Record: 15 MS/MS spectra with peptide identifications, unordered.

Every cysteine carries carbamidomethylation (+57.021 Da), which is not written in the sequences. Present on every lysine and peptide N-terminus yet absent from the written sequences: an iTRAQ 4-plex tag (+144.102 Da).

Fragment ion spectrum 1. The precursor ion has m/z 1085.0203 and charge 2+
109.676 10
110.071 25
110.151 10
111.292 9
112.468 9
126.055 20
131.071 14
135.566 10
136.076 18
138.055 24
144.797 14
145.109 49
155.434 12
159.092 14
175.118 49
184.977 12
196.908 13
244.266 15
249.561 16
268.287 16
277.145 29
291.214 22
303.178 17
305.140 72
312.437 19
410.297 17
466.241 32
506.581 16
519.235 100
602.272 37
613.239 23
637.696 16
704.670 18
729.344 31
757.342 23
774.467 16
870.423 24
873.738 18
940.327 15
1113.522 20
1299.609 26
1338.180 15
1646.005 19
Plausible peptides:
1. CVDTHIWNQYLEYQR: 99%
Calculated monoisotopic mass: 2168.0231 Da
Precursor neutral mass: 2168.026 Da
Explained peaks: b3 (519.235) | b1 (305.140) | whole tag (145.109) | y1 (175.118) | b4-H2O (602.272) | y3 (466.241) | a5 (729.344) | a1 (277.145) | y9 (1299.609) | H immonium (110.071) | b6 (870.423) | b5 (757.342) | y8 (1113.522) | Y immonium (136.076) | y2 (303.178) | W immonium (159.092)

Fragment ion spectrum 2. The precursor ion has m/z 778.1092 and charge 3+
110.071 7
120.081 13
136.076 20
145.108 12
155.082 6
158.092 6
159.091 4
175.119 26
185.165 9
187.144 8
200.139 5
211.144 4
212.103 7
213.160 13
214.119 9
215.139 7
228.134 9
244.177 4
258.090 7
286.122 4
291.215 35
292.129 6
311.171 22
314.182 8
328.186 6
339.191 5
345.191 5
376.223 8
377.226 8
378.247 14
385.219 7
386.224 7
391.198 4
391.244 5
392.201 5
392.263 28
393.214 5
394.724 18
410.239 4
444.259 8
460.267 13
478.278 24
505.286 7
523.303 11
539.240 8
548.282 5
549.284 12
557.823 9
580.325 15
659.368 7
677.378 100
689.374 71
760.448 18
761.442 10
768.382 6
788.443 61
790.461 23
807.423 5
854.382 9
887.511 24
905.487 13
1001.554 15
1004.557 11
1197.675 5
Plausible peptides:
1. VFSPNVVNLTLVDLPGMTK: 99%
Calculated monoisotopic mass: 2331.3116 Da
Precursor neutral mass: 2331.306 Da
Explained peaks: y5 (677.378) | b5 (689.374) | b6 (788.443) | y1 (291.215) | y2 (392.263) | b3 (478.278) | b7 (887.511) | y6 (790.461) | int. PNV (311.171) | a6 (760.448) | y4 (580.325) | b8 (1001.554) | int. LV (213.160) | F immonium (120.081) | b3-H2O (460.267) | y7 (905.487) | whole tag (145.108) | y8 (1004.557) | y3 (523.303) | int. NL (228.134) | int. LV-CO (185.165) | int. NV (214.119) | int. LT-CO (187.144) | y5-H2O (659.368) | int. PN (212.103) | int. LT (215.139) | int. PG (155.082) | int. LVD (328.186) | b2 (391.244) | y5++ (339.191) | int. NL-CO (200.139) | b10-H2O (1197.675) | b1 (244.177) | int. LP (211.144) | int. PGM (286.122) | int. PNVV (410.239)

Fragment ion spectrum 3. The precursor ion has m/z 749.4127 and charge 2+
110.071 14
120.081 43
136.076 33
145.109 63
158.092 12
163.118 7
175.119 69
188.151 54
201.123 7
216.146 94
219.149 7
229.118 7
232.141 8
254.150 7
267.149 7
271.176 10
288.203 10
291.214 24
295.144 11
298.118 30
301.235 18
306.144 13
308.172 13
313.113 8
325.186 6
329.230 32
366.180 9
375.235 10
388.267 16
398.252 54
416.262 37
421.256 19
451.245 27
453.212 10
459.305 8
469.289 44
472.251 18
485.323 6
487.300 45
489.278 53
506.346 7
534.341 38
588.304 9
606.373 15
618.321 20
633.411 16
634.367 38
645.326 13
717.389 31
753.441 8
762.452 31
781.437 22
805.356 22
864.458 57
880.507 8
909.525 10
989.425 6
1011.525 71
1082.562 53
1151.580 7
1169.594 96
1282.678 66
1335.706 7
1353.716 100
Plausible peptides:
1. ALSAFFVENSLR: 99%
Calculated monoisotopic mass: 1496.8109 Da
Precursor neutral mass: 1496.811 Da
Explained peaks: y10 (1169.594) | b1 (216.146) | y8 (1011.525) | y1 (175.119) | y11 (1282.678) | whole tag (145.109) | y7 (864.458) | b3-H2O (398.252) | a1 (188.151) | y9 (1082.562) | y4 (489.278) | b4 (487.300) | b4-H2O (469.289) | F immonium (120.081) | b5 (634.367) | b3 (416.262) | b2 (329.230) | y6 (717.389) | b6 (781.437) | y5 (618.321) | a2 (301.235) | y4-NH3 (472.251) | a3 (388.267) | a5 (606.373) | int. SAF (306.144) | y1-NH3 (158.092) | int. FF (295.144) | y2 (288.203) | y2-NH3 (271.176) | y3 (375.235) | int. SAFF (453.212) | int. AFF (366.180) | a6 (753.441) | a4 (459.305) | b7 (880.507) | y10-H2O (1151.580) | int. LS (201.123) | int. VE (229.118) | int. FF-CO (267.149)

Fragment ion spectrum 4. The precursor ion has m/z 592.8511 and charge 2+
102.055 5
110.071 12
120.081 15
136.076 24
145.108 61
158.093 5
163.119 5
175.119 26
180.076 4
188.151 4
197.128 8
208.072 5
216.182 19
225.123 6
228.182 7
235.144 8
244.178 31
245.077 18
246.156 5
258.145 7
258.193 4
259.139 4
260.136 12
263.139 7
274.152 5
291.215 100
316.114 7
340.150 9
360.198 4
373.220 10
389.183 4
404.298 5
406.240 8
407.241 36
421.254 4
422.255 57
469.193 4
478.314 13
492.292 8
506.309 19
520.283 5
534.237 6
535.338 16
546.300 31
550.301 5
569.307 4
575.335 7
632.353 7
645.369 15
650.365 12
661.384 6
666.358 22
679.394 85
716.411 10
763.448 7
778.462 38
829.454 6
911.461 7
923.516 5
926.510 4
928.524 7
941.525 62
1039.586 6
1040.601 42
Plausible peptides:
1. VYVSGLMK: 99%
Calculated monoisotopic mass: 1183.6879 Da
Precursor neutral mass: 1183.688 Da
Explained peaks: y1 (291.215) | y5 (679.394) | y7 (941.525) | whole tag (145.108) | y2 (422.255) | y6 (778.462) | b2 (407.241) | b1 (244.178) | Y immonium (136.076) | a1 (216.182) | b3 (506.309) | y3 (535.338) | a3 (478.314) | b5 (650.365) | int. YV-CO (235.144) | b6 (763.448) | int. YV (263.139) | int. SGL (258.145) | b5-H2O (632.353) | b4-H2O (575.335) | y5-H2O (661.384) | y7-H2O (923.516) | int. SGLM (389.183)

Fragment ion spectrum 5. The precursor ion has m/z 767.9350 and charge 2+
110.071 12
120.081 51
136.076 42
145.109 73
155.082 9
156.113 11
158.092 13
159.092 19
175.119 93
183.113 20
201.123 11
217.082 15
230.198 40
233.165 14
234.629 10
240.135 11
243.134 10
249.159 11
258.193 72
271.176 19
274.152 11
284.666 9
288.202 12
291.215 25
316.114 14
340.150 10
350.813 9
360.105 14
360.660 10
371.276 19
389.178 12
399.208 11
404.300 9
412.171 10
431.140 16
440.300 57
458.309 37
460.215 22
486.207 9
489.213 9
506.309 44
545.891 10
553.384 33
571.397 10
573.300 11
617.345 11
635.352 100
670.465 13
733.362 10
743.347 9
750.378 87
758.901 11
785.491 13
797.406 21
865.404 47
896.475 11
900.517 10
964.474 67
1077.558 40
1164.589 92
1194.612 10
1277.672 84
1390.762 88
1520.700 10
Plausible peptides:
1. LLSLVDDEAFIR: 99%
Calculated monoisotopic mass: 1533.8524 Da
Precursor neutral mass: 1533.855 Da
Explained peaks: y5 (635.352) | y1 (175.119) | y10 (1164.589) | y6 (750.378) | y11 (1277.672) | whole tag (145.109) | b1 (258.193) | y8 (964.474) | b3-H2O (440.300) | F immonium (120.081) | y7 (865.404) | y4 (506.309) | y9 (1077.558) | a1 (230.198) | b3 (458.309) | b4-H2O (553.384) | int. LS-H2O (183.113) | y2-NH3 (271.176) | b2 (371.276) | int. DDEA (431.140) | int. DDE (360.105) | int. DEA (316.114) | b5 (670.465) | y1-NH3 (158.092) | b6 (785.491) | y2 (288.202) | y5-H2O (617.345) | int. LS (201.123) | b4 (571.397) | b7 (900.517)

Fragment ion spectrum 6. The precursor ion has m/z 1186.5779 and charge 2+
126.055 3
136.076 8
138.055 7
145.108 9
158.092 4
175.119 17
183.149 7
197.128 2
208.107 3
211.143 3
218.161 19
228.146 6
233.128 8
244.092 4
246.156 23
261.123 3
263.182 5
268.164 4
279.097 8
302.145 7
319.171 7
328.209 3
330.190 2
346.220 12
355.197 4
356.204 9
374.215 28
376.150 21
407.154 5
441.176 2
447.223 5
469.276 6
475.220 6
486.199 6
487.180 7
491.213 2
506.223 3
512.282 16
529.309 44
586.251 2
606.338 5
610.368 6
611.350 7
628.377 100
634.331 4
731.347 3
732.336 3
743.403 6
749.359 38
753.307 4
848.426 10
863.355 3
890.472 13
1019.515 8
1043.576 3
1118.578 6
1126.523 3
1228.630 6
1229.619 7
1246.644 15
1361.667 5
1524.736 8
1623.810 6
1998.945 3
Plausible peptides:
1. TQPYDVYDQVEFDVPIGSR: 99%
Calculated monoisotopic mass: 2371.1454 Da
Precursor neutral mass: 2371.141 Da
Explained peaks: y6 (628.377) | y5 (529.309) | b5 (749.359) | b2 (374.215) | b1 (246.156) | int. PYD (376.150) | a1 (218.161) | y1 (175.119) | y5-NH3 (512.282) | y11 (1246.644) | y8 (890.472) | a2 (346.220) | b6 (848.426) | whole tag (145.108) | b2-H2O (356.204) | Y immonium (136.076) | y9 (1019.515) | y13 (1524.736) | int. YD (279.097) | int. PY-CO (233.128) | int. PI-CO (183.149) | y3 (319.171) | y3-NH3 (302.145) | y6-NH3 (611.350) | y11-NH3 (1229.619) | int. PYDV (475.220) | y7 (743.403) | y14 (1623.810) | y10 (1118.578) | y11-H2O (1228.630) | y6-H2O (610.368) | y12 (1361.667) | int. YDQ (407.154) | a4 (606.338) | int. PIG (268.164) | int. PYDVYD (753.307) | y1-NH3 (158.092) | b4 (634.331) | int. DQ (244.092) | int. PIGS (355.197) | b5-NH3 (732.336) | b8 (1126.523) | int. PI (211.143) | int. PY (261.123) | y17 (1998.945) | b5-H2O (731.347) | int. VYDQ (506.223) | int. VEFD (491.213) | int. VP (197.128)

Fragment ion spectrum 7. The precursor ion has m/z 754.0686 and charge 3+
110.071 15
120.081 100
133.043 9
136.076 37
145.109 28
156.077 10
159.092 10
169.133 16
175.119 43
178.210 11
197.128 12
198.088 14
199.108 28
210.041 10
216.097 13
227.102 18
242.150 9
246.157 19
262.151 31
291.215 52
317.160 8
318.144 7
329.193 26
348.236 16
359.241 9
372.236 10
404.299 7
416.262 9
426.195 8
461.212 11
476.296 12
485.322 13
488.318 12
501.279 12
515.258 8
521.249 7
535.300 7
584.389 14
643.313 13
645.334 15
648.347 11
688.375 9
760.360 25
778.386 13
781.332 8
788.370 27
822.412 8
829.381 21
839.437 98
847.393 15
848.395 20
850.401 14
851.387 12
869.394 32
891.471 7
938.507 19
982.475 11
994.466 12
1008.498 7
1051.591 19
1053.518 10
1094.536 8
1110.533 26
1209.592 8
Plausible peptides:
1. YLGGSSCIAGVLVPVQGEPGR: 99%
Calculated monoisotopic mass: 2259.1803 Da
Precursor neutral mass: 2259.184 Da
Explained peaks: y8 (839.437) | y1 (175.119) | Y immonium (136.076) | b7 (869.394) | whole tag (145.109) | b10 (1110.533) | y3 (329.193) | y9 (938.507) | y10 (1051.591) | y6 (643.313) | b7-H2O (851.387) | b8 (982.475) | b9 (1053.518) | C(cam) immonium (133.043) | int. IAG (242.150) | y5 (515.258) | y8-NH3 (822.412) | b4 (535.300)

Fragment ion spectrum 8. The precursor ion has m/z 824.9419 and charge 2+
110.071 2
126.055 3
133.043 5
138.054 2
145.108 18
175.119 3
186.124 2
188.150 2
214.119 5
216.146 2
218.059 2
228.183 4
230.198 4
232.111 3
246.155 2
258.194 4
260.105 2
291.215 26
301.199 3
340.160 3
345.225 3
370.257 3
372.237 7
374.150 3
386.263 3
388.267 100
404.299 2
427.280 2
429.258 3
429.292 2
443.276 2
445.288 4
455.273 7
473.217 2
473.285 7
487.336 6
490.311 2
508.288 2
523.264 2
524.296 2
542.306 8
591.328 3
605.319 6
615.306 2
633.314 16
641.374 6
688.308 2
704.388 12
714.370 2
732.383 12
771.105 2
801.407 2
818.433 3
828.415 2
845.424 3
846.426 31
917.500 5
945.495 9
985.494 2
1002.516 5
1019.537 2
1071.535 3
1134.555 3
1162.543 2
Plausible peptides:
1. LGGTCVNVGCVPK: 99%
Calculated monoisotopic mass: 1647.8680 Da
Precursor neutral mass: 1647.869 Da
Explained peaks: y2 (388.267) | b7 (846.426) | y1 (291.215) | whole tag (145.108) | b5 (633.314) | b6 (732.383) | y5 (704.388) | b8 (945.495) | b3 (372.237) | b4 (473.285) | b4-H2O (455.273) | y3 (487.336) | a5 (605.319) | int. VN (214.119) | y7 (917.500) | b9 (1002.516) | C(cam) immonium (133.043) | b1 (258.194) | a1 (230.198) | a4 (445.288) | a7 (818.433) | y2-H2O (370.257) | int. CV-CO (232.111) | a10 (1134.555) | int. CVN (374.150) | b10 (1162.543) | int. GC (218.059) | int. CVNV (473.217) | b5-H2O (615.306) | int. VN-CO (186.124) | b9-NH3 (985.494) | b6-H2O (714.370) | int. CV (260.105) | b7-H2O (828.415)

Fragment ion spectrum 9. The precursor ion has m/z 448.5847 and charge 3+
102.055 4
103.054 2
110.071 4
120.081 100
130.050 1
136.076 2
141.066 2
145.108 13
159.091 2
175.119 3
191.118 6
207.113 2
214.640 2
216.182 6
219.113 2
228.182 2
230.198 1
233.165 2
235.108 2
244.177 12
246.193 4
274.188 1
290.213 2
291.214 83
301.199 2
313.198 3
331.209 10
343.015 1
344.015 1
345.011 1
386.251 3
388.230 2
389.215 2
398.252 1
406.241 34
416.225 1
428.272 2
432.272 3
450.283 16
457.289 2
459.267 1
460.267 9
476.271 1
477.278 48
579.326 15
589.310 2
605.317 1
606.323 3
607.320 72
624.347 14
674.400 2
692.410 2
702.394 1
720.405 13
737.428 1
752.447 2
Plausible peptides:
1. VSFELFADK: 99%
Calculated monoisotopic mass: 1342.7376 Da
Precursor neutral mass: 1342.732 Da
Explained peaks: F immonium (120.081) | y1 (291.214) | b4 (607.320) | y3 (477.278) | y2 (406.241) | a3 (450.283) | a4 (579.326) | y4 (624.347) | whole tag (145.108) | b5 (720.405) | b1 (244.177) | b2 (331.209) | b3-H2O (460.267) | int. FA-CO (191.118) | a1 (216.182) | E immonium (102.055) | b2-H2O (313.198) | a5 (692.410) | y2-H2O (388.230) | int. FA (219.113) | int. SF-CO (207.113) | b4-H2O (589.310) | y2-NH3 (389.215) | int. SF (235.108) | y3-H2O (459.267) | b5-H2O (702.394) | y5 (737.428) | y1-NH3 (274.188)

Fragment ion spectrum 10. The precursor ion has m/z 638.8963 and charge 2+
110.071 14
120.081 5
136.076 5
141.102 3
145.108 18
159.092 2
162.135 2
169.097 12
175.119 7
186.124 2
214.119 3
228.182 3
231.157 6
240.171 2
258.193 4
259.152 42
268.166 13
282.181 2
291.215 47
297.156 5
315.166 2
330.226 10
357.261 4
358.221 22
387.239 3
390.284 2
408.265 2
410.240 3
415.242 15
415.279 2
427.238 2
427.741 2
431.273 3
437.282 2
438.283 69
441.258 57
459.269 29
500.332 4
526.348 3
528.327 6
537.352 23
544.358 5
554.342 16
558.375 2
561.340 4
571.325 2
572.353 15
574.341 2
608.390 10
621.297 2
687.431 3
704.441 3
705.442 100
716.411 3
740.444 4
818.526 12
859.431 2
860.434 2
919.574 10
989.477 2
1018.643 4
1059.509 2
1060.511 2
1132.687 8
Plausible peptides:
1. NVTLPAVFK: 99%
Calculated monoisotopic mass: 1275.7794 Da
Precursor neutral mass: 1275.778 Da
Explained peaks: y5 (705.442) | y2 (438.283) | b3-H2O (441.258) | y1 (291.215) | b1 (259.152) | b3 (459.269) | y3 (537.352) | b2 (358.221) | whole tag (145.108) | b4-H2O (554.342) | b4 (572.353) | int. PAV (268.166) | int. PA (169.097) | y6 (818.526) | a2 (330.226) | y4 (608.390) | y7 (919.574) | a1 (231.157) | a4 (544.358) | F immonium (120.081) | y8 (1018.643) | b6 (740.444) | a3 (431.273) | int. PA-CO (141.102) | int. LPA (282.181)

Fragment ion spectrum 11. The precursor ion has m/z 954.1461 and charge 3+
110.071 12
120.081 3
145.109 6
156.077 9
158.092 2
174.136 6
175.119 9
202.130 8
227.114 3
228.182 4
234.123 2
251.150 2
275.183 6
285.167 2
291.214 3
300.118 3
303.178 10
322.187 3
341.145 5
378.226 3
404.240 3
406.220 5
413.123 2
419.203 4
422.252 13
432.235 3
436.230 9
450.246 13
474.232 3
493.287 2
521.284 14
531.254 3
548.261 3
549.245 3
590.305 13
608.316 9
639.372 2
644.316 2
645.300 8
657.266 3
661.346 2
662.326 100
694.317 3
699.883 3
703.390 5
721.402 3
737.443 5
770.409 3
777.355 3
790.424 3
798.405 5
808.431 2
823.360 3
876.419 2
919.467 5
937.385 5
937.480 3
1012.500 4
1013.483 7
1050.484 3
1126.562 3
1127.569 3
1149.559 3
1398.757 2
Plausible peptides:
1. GTFASLSELHCDKLHVDPENFR: 99%
Calculated monoisotopic mass: 2859.4217 Da
Precursor neutral mass: 2859.416 Da
Explained peaks: y5 (662.326) | b4 (521.284) | b3 (450.246) | a3 (422.252) | b5-H2O (590.305) | H immonium (110.071) | b2 (303.178) | y3 (436.230) | b5 (608.316) | y1 (175.119) | b1 (202.130) | y5-NH3 (645.300) | y8 (1013.483) | a2 (275.183) | whole tag (145.109) | a1 (174.136) | int. PEN (341.145) | b6-H2O (703.390) | b8-H2O (919.467) | y3-NH3 (419.203) | F immonium (120.081) | b7-H2O (790.424) | b3-H2O (432.235) | y2 (322.187) | b8 (937.480) | int. CDK (548.261) | b6 (721.402) | y6 (777.355) | y9 M+1 (1127.569) | y9 (1126.562) | y10++ (699.883) | b2-H2O (285.167) | y5-H2O (644.316) | int. CDKL (661.346) | b7 (808.431) | int. HCD (413.123) | y7 (876.419) | int. LH (251.150) | a4 (493.287) | y10 (1398.757) | y1-NH3 (158.092)

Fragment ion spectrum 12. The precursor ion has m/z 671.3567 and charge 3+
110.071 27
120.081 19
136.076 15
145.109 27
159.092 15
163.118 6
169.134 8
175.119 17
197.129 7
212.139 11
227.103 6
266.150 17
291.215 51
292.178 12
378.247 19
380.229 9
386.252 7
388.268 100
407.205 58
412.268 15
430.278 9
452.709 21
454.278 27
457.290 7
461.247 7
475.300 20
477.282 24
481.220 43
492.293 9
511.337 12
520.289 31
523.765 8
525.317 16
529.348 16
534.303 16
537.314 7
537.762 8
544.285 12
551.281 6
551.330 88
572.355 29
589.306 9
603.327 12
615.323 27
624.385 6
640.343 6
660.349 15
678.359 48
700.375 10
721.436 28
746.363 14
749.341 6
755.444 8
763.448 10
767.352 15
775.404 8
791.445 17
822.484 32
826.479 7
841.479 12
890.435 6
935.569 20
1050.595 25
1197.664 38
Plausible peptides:
1. ALTVPELTQQM[Oxidation]FDSK: 85%
2. something unlisted: 15%
Calculated monoisotopic mass: 2011.0540 Da
Precursor neutral mass: 2011.048 Da
Explained peaks: y1 (291.215) | whole tag (145.109) | F immonium (120.081) | y2 (378.247) | b4 (529.348) | b3-H2O (412.268) | b4-H2O (511.337) | b3 (430.278) | b6 (755.444) | y4 (640.343)

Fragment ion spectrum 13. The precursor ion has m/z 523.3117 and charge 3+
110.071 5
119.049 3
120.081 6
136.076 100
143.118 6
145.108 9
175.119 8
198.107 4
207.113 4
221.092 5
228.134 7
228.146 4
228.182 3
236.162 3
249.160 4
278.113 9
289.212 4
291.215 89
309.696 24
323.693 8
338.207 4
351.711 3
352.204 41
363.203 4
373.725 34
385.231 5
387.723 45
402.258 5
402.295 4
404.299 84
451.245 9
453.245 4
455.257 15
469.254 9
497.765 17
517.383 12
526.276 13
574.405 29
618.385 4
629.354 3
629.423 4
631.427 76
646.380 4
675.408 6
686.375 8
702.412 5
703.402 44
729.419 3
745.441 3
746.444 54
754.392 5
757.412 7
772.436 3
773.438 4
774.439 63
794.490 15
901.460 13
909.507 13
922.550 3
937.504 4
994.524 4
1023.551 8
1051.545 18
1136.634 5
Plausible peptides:
1. RTPFGAYGGLLK: 99%
Calculated monoisotopic mass: 1566.9126 Da
Precursor neutral mass: 1566.913 Da
Explained peaks: Y immonium (136.076) | y1 (291.215) | y2 (404.299) | y5 (631.427) | b6 (774.439) | a6 (746.444) | b6++ (387.723) | b5 (703.402) | b5++ (352.204) | y4 (574.405) | b9 (1051.545) | b8++ (497.765) | y6 (794.490) | b9++ (526.276) | a7 (909.507) | y3 (517.383) | whole tag (145.108) | int. YGG (278.113) | b7++ (469.254) | b5-NH3 (686.375) | a9 (1023.551) | b4++ (323.693) | int. GGL (228.134) | b6-NH3 (757.412) | F immonium (120.081) | a5 (675.408) | int. YG (221.092) | b2-NH3 (385.231) | b2 (402.258) | a4 (618.385) | b4 (646.380) | b7 (937.504) | b8 (994.524) | y8 (922.550) | b4-NH3 (629.354)

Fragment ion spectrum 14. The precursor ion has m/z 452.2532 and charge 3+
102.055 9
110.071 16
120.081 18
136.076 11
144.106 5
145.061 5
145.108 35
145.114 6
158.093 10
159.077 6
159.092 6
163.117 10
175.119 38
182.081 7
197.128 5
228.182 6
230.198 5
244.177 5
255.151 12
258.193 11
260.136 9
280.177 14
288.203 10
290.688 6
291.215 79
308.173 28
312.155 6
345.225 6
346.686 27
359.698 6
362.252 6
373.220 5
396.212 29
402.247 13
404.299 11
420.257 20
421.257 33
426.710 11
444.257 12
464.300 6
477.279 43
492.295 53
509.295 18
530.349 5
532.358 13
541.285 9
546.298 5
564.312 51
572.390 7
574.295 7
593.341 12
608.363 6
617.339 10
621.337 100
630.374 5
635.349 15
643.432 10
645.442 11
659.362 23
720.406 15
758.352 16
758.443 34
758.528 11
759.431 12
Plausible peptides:
1. YLAEVASGEK: 99%
Calculated monoisotopic mass: 1353.7384 Da
Precursor neutral mass: 1353.738 Da
Explained peaks: b4 (621.337) | y1 (291.215) | b3 (492.295) | y4 (564.312) | y3 (477.279) | whole tag (145.108) | b2 (421.257) | b1 (308.173) | y2 (420.257) | b5 (720.406) | y5 (635.349) | a1 (280.177) | y2-H2O (402.247) | a4 (593.341) | Y immonium (136.076) | y5-H2O (617.339) | E immonium (102.055) | a3 (464.300) | int. AS (159.077) | int. SG (145.061) | y4-H2O (546.298)

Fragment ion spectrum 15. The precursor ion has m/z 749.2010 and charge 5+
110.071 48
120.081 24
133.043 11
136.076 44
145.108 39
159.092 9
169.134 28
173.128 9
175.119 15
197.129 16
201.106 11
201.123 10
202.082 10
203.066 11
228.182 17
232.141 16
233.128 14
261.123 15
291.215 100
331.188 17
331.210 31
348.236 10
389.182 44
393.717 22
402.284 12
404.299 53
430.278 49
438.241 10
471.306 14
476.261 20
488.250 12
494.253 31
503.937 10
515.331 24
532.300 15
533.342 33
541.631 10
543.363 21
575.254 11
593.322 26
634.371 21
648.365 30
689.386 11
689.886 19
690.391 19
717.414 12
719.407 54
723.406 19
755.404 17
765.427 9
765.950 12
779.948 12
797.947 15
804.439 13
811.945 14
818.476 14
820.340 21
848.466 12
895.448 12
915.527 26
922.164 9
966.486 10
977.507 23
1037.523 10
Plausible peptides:
1. SVVLM[Oxidation]SHLGRPDGIPMPDKYSLEPVADELK: 90%
Calculated monoisotopic mass: 3740.9847 Da
Precursor neutral mass: 3740.969 Da
Explained peaks: y1 (291.215) | y5 (719.407) | y2 (404.299) | b3 (430.278) | H immonium (110.071) | Y immonium (136.076) | whole tag (145.108) | y3 (533.342) | b2 (331.210) | y4 (648.365) | int. PV-CO (169.134) | y7 (915.527) | y3-H2O (515.331) | b4 (543.363) | b5 (690.391) | b13++ (755.404) | b1 (232.141) | int. PV (197.129) | b14++ (811.945) | y6 (818.476) | int. PDKYSL (848.466) | a3 (402.284) | b13+++ (503.937) | int. SL (201.123) | b14+++ (541.631) | int. SL-CO (173.128)

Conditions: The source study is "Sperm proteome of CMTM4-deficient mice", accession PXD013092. The material is from Mus musculus. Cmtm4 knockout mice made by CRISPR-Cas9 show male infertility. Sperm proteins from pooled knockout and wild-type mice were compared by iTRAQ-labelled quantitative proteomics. Sample details: material: sperm; itraq mix: Cmtm4 knockout and wild type. enzyme=trypsin. Tandem mass spectra were obtained on Q Exactive.